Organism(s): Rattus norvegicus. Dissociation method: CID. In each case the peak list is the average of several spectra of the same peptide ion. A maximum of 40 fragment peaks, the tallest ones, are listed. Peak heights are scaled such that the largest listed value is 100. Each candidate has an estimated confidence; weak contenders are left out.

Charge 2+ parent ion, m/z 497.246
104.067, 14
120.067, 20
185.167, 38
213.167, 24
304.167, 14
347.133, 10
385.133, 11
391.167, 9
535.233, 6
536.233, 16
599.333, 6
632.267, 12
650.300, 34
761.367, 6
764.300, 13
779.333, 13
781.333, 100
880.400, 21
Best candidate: LVMNTMER
Assignment confidence: 99%
Modified residues: none
Elemental formula: C40H72N12O13S2
From protein: Protein unc-13 homolog A (Unc13a, Q62768)
Residues: 1394-1401
Protein's organism: Rattus norvegicus
Assignments:
- 185.17: a2
- 213.17: b2
- 304.17: y2
- 347.13: internal-MNT
- 391.17: y6^2
- 536.23: y4
- 632.27: y5-H2O
- 650.30: y5
- 764.30: y6-NH3
- 781.33: y6
- 880.40: y7